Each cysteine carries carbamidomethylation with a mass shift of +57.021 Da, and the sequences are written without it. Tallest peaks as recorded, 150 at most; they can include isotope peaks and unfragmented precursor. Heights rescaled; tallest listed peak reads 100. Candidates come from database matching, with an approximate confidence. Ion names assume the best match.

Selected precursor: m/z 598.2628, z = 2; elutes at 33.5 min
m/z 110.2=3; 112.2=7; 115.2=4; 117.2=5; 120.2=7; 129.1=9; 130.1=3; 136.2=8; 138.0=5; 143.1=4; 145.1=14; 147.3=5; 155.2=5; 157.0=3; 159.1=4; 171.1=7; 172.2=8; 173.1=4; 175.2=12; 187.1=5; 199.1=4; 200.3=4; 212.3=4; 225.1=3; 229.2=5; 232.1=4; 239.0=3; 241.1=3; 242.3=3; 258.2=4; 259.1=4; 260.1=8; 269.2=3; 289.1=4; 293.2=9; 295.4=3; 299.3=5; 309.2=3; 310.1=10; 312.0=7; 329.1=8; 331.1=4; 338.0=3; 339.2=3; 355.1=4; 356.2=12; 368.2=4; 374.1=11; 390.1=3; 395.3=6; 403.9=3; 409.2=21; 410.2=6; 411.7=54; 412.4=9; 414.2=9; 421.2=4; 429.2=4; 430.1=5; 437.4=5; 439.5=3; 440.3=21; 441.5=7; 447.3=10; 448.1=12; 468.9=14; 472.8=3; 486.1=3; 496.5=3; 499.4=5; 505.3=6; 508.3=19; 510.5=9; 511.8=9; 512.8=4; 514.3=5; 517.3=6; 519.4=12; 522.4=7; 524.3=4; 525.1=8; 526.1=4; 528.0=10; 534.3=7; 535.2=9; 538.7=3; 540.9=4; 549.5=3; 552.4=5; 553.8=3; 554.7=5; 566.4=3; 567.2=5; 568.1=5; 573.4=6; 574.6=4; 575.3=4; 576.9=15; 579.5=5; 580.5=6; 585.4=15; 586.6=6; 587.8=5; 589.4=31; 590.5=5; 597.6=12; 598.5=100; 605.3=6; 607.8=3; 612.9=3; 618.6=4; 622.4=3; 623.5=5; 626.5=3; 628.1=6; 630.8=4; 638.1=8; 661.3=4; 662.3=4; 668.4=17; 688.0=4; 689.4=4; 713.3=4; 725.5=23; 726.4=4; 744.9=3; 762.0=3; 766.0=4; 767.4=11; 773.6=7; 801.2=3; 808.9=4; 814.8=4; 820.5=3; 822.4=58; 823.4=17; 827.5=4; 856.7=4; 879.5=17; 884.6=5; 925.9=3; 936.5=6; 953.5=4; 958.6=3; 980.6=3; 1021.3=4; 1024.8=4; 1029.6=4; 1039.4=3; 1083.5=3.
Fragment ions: 175.2 y1; 409.2 y3; 508.3 y4; 668.4 y5; 725.5 y6; 822.4 y7; 411.7 y7++; 879.5 y8; 440.3 y8++; 936.5 y9; 468.9 y9++; 145.1 b2; 260.1 b3; 374.1 b5; 1021.3 b11; 299.3 b4-H2O; 356.2 b5-H2O; 117.2 a2; 232.1 a3; 289.1 a4; 589.4 parent-H2O++; 120.2 Imm-F; 410.2 y3 isotope; 726.4 y6 isotope; 823.4 y7 isotope
Sequence: SGDGGPGCVSFR
Match probability: 99%
Calculated monoisotopic mass: 1194.5088 Da; Intensity explained: 35%; Bond coverage: 9 of 11; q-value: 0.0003; Protein: GTPase Obg (obg, A9VYM4); Protein's organism: Methylorubrum extorquens

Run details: The sample was taken from Methylorubrum extorquens PA1. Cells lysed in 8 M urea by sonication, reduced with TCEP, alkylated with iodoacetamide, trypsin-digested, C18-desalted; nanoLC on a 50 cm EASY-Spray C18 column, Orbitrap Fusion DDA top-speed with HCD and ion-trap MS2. Conditions of this sample: strain: PA1; material: bacterial cells. The peptides result from digestion with trypsin. Mass spectrometer Orbitrap Fusion, fragmentation HCD. MS2 resolution: low (0.5 m/z tolerance).